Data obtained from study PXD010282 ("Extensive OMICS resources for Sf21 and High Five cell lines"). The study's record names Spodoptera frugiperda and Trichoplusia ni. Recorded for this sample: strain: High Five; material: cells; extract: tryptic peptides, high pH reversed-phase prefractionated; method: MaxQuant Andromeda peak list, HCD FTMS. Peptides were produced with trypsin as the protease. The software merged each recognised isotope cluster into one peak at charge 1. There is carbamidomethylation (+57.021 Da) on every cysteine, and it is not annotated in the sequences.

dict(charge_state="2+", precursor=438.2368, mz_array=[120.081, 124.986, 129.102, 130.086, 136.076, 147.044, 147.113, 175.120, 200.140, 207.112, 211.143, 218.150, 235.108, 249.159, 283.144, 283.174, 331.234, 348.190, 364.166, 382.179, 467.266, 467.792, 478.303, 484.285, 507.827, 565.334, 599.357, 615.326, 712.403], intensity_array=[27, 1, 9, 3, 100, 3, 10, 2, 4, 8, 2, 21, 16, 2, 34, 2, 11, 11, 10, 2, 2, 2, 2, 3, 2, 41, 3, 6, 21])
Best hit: YFSFIAK
Estimated confidence: 0.99
Alternative assignments: none close
Modified residues: none
Theoretical neutral mass: 874.4589 Da
Explained intensity: 92%
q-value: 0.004
Precursor neutral mass: 874.459 Da
Assignments:
y1 147.113
y2 218.150
y3 331.234
y4 478.303
y5 565.334
y5++ 283.174
y6 712.403
y1-H2O 129.102
y1-NH3 130.086
y2-H2O 200.140
y6-NH3++ 348.190
a2 283.144
int FS-CO 207.112
int FS 235.108
int FSF-H2O 364.166
int FSF 382.179
imm(F) 120.081
imm(Y) 136.076